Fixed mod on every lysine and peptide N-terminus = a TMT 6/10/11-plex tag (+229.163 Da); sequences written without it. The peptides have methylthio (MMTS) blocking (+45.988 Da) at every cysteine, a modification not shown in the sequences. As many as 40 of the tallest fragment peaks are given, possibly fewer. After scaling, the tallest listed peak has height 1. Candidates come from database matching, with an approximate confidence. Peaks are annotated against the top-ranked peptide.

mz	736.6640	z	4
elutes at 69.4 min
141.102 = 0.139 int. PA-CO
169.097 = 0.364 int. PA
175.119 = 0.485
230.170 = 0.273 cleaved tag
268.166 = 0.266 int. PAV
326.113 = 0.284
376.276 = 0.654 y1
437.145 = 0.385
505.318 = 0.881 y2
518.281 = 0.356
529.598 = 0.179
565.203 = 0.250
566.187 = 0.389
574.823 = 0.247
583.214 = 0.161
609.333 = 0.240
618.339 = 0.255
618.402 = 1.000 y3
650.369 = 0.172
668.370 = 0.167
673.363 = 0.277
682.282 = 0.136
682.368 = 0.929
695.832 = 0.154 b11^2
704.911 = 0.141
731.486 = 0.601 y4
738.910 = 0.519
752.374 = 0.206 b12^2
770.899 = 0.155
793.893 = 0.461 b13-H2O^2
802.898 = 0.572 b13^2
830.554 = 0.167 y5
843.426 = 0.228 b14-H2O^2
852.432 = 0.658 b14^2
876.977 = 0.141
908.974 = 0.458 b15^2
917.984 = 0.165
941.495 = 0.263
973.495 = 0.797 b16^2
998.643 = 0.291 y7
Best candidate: NDGGVRENM[Oxidation]ATLTVLEPAVIIEK
How sure: 99%
Alternatives: none
PTMs: oxidation on M9
Chemical formula: C122[13C]8H221N31[15N]2O41S
Monoisotopic mass: 2942.6153 Da
Bond coverage: 11 of 22
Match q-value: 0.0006
Measured neutral mass: 2942.627 Da
Order not shown by the fragments: N1-T11, P17-A18

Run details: Organism: Mus musculus. Conditions of this sample: strain: C57BL/6J; material: quadriceps muscle; extract: TiO2 phosphopeptide enrichment (acetyl-lysine flow-through); sex: male; mixed groups: young, aged, aged + Corylin, pooled reference. Proteins were subjected to digestion with trypsin. Data acquired on Orbitrap Fusion Lumos.